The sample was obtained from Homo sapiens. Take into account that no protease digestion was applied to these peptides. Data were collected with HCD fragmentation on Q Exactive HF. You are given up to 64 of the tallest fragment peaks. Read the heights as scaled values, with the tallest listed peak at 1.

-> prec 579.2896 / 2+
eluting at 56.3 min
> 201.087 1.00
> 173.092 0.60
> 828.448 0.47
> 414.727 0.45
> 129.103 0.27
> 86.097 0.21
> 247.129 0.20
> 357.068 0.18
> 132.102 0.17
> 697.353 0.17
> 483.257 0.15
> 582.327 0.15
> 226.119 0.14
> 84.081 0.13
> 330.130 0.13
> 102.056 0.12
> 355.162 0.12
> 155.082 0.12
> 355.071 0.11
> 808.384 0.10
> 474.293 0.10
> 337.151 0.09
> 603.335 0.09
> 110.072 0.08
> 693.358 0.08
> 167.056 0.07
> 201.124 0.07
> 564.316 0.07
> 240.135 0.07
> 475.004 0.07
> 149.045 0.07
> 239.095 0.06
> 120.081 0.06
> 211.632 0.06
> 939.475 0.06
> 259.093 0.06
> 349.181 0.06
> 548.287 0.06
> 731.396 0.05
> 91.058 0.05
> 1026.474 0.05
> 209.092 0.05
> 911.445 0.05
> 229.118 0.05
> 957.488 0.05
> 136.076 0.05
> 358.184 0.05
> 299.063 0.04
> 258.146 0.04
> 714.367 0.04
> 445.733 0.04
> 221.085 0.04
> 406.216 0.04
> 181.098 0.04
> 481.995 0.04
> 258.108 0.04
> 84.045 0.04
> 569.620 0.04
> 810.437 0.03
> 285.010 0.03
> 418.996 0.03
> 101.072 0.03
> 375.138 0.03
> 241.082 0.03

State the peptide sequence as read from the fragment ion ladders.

The precursor at m/z 579.2896, charge 2+, has a neutral mass of 1156.565 Da.

From a start of water plus a proton (19.018), the y ions read from the C-terminal end:
y1 132.102: +113.084 = L/I
y2 247.129: +115.027 = D
y4 474.293: +227.164 = a gap that may be K + V (this step gives no order)
y5 603.335: +129.042 = E
y6 731.396: +128.061 = Q
y7 828.448: +97.052 = P
y8 957.488: +129.040 = E
From the last y ion to the intact peptide (MH+): 200.08 = a gap that may be A + E (this step gives no order)

The b series is read from the N-terminus and starts from a proton (1.007):
b2 201.087: +200.080 = a gap that may be A + E, or C + P (this step gives no order)
b3 330.130: +129.043 = E
b? 911.445: +581.315 = a gap, left open
b? 1026.474: +115.029 = D
Subtracting water and the last b ion from MH+: 113.09 = L/I

Reading, N- to C-terminus: [200.080 Da]EPQE[227.164 Da]DL (unresolved stretches are given as masses). Each L may be isoleucine.

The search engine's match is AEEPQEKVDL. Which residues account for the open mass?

Gap 200.080 -> AE (200.080)
Gap 227.164 -> KV (227.163)
The peptide's calculated mass is 1156.561 Da.

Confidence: firm
Peak annotations: 201.087 b2 | 173.092 a2 | 828.448 y7 | 414.727 y7++ | 86.097 Imm-L/I | 247.129 y2 | 132.102 y1 | 697.353 int PQEKVD | 483.257 int PQEK | 582.327 int PQEKV | 226.119 int PQ | 84.081 Imm-K-NH3 | 330.130 b3 | 102.056 Imm-E | 355.162 int EPQ | 474.293 y4 | 337.151 int EPQ-H2O | 603.335 y5 | 240.135 int EK-H2O | 939.475 y8-H2O | 259.093 int EE | 731.396 y6 | 1026.474 b9 | 911.445 b8 | 229.118 y2-H2O | 957.488 y8 | 258.146 int EK | 714.367 y6-NH3 | 406.216 y7-NH3++ | 258.108 int QE | 84.045 Imm-E-H2O | 810.437 y7-H2O | 101.072 Imm-Q | 241.082 int EE-H2O